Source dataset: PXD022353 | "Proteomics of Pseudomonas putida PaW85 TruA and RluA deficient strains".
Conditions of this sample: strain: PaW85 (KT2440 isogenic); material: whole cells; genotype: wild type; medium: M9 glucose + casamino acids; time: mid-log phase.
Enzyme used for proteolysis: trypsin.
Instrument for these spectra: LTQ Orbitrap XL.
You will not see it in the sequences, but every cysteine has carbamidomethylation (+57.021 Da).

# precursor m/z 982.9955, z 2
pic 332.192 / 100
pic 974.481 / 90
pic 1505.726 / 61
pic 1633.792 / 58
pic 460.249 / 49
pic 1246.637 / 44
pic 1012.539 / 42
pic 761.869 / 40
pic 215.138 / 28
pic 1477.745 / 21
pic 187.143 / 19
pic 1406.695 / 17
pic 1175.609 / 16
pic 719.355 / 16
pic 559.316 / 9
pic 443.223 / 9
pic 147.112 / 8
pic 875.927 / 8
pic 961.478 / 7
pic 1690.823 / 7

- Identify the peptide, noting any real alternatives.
  TLVEGQRVEYACVQGQK [0.99]

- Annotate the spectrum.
    147.11 y1+
  187.14 a2+
  215.14 b2+
  332.19 y3+
  443.22 y4-NH3+
  460.25 y4+
  559.32 y5+
  719.36 y6+
  761.87 y13++
  875.93 y15++
  974.48 prec-NH3++
  1012.54 b9+
  1175.61 b10+
  1246.64 b11+
  1477.75 a13+
  1505.73 b13+
  1633.79 b14+
  1690.82 b15+

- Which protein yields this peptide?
  Major cold shock protein (cspA-I, Q88MP8), residues 43 to 59.